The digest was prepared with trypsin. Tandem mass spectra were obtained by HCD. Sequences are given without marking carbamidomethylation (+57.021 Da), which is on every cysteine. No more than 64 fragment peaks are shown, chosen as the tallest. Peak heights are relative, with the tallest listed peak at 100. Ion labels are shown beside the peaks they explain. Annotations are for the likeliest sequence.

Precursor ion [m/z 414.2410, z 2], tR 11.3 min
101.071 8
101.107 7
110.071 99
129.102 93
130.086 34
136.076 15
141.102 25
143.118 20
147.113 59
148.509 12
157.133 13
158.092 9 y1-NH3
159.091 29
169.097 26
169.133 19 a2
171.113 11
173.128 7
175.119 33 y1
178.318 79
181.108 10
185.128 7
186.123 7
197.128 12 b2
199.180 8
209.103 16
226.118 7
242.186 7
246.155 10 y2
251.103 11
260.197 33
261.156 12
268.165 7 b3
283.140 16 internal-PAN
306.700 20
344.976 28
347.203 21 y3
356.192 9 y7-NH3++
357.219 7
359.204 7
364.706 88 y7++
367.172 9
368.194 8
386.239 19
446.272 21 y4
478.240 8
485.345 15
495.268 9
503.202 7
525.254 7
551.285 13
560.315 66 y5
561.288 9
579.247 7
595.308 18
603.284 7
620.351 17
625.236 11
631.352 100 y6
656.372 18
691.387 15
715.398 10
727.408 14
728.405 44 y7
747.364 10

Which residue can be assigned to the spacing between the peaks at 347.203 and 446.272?
That is a gap of 99.069, so it matches valine (V) (residue mass 99.068).

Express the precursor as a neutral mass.
Multiplying (m/z − 1.00728) by 2 gives a neutral mass of 826.467 Da.

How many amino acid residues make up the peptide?
It has 8 residues.

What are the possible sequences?
VPANVTAR
Estimated probability: 0.99

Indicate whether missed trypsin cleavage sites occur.
Zero missed sites.

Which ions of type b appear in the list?
b2 and b3.

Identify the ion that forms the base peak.
The peak at m/z 631.352 belongs to y6, i.e. the last 6 residues (ANVTAR), charge 1+.